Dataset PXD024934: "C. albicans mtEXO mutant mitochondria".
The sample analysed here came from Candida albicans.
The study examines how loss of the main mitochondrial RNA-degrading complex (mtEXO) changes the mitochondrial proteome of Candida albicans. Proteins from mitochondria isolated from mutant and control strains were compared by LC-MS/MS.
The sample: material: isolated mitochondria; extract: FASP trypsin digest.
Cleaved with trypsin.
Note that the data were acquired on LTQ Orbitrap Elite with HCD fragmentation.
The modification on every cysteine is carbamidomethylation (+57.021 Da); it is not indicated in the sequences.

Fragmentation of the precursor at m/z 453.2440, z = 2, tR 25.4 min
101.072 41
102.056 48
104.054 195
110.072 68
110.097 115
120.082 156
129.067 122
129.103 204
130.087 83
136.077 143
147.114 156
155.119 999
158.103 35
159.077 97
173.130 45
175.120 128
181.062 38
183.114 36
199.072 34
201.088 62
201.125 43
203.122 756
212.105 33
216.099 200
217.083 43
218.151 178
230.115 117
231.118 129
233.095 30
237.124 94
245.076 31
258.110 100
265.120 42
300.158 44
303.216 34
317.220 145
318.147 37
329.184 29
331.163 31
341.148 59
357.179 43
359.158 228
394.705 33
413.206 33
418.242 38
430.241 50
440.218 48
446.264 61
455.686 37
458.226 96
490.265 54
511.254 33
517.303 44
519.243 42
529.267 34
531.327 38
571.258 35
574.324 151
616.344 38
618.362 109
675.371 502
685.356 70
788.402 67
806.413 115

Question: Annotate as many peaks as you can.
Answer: a2 at 203.122, y7 at 675.371, int(TGAE) at 359.158, y1-H2O at 129.103, imm. M at 104.054, y2 at 218.151, y1 at 147.114, y6 at 574.324, y3 at 317.220, b2 at 231.118, int(TGA) at 230.115, y8 at 806.413, int(GAE) at 258.110, y1-NH3 at 130.087, y8-H2O at 788.402, y4 at 446.264, imm. E at 102.056, y5 at 517.303, int(AEV) at 300.158, int(GAEV) at 357.179, y2-NH3 at 201.125, b6-H2O at 571.258, int(TGA-H2O) at 212.105, y8-H2O^2+ at 394.705, y7-H2O^2+ at 329.184

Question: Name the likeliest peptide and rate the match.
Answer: VMTGAEVAK 0.99

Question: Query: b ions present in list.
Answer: b2.

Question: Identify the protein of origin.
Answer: NADH:ubiquinone oxidoreductase intermediate-associated protein 30 domain-containing protein (CAALFM_C101630WA, A0A1D8PCJ4), residues 207 to 215.

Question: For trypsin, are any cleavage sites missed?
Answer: None.

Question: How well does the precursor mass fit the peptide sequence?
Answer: The error is +5.1 ppm, given a calculated m/z of 453.2417.